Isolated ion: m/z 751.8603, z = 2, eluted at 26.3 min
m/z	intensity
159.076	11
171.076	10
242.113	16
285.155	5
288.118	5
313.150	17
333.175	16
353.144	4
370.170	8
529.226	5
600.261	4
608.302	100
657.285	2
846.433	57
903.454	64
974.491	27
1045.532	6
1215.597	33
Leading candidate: TGEP[+15.9949]GAAGPP[+15.9949]GFVGEK
Reliability: 35%
Alternatives: none
Neutral mass: 1501.706 Da
Ions assigned: 159.076 -> b2 | 171.076 -> internal P[+15.9949]G | 242.113 -> internal P[+15.9949]GA | 288.118 -> b3 | 313.150 -> internal P[+15.9949]GAA | 333.175 -> y3 | 370.170 -> internal P[+15.9949]GAAG | 529.226 -> b6 | 600.261 -> b7 | 608.302 -> y13(2+) | 657.285 -> b8 | 846.433 -> y8 | 903.454 -> y9 | 974.491 -> y10 | 1045.532 -> y11 | 1215.597 -> y13

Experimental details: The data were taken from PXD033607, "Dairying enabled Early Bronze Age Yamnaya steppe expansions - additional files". Dental calculus extracted with a modified single-pot solid-phase-enhanced sample preparation (SP3), trypsin digestion, label-free LC-MS/MS on Q Exactive / Q Exactive HF. Proteolysis was carried out with trypsin. Tandem mass spectra were obtained on Q Exactive HF.